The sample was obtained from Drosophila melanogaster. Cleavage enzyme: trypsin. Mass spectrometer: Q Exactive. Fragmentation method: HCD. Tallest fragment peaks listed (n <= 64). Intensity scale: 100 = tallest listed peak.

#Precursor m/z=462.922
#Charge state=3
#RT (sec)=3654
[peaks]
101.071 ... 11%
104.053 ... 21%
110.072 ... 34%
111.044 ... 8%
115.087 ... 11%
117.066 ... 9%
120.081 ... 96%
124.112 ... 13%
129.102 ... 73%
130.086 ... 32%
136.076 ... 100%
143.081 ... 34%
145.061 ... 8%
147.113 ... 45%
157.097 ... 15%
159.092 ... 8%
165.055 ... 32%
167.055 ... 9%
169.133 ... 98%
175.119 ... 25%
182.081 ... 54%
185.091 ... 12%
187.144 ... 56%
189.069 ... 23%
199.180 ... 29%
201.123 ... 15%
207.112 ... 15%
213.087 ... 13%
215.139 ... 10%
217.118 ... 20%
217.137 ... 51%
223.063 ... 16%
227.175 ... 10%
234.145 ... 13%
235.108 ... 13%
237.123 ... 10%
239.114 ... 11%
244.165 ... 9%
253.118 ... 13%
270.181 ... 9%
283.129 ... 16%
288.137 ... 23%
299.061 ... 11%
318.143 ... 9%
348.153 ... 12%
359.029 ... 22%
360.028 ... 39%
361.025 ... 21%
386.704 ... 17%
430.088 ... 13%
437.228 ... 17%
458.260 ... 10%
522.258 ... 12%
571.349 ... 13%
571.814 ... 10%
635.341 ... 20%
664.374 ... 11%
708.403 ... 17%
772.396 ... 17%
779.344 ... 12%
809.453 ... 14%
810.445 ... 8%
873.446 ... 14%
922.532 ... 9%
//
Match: IMGVLTHLDM(+15.99)IK
Conf.: 0.99
Calculated mass: 1385.7411 Da
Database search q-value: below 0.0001
Protein's organism: Drosophila melanogaster
Neutral mass: 1385.744 Da
Residues the ladder does not order: I1-M2, G3-L5, D9-I11
Ion assignments:
104.053  imm M
110.072  imm H
129.102  y1-H2O
130.086  y1-NH3
147.113  y1
217.137  a2
253.118  y4-NH3 2+
270.181  int GVL
288.137  int MGV
386.704  y6 2+
437.228  y7 2+
458.260  y4-CH4SO
522.258  y4
571.814  y10 2+
635.341  y5
708.403  y6-CH4SO
772.396  y6
809.453  y7-CH4SO
873.446  y7
922.532  y8-CH4SO